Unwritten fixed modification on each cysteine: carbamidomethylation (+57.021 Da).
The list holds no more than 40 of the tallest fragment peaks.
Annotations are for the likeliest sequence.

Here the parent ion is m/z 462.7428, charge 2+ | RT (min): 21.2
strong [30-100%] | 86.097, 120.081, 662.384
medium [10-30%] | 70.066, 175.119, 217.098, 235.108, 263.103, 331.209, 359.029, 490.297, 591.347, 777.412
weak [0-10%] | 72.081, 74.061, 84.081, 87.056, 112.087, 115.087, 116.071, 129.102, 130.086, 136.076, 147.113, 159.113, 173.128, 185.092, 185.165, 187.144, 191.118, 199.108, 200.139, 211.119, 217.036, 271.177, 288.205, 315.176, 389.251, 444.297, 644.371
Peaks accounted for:
175.119: y1
288.205: y2
389.251: y3
490.297: y4
591.347: y5
662.384: y6
777.412: y7
263.103: b2
271.177: y2-NH3
644.371: y6-H2O
235.108: a2
74.061: imm T
86.097: imm L/I
112.087: imm R-NH3
120.081: imm F
Proposed peptide: FDATTTLR
Match confidence: 99%
Elemental formula: C40H65N11O14
Monoisotopic mass: 923.4712 Da
Matched intensity: 67%
Bond coverage: 7 of 7
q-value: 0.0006
Protein match: Neutrophil collagenase (Mmp8, O70138)
Protein positions: 285-292
Organism: Mus musculus
Residues the ladder does not order: none

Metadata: Sample organism: Mus musculus. Sample conditions: strain: C57BL/6; material: knee joint cartilage; health: osteoarthritis (anterior cruciate ligament transection). Digested with trypsin. Instrument used: Q Exactive HF.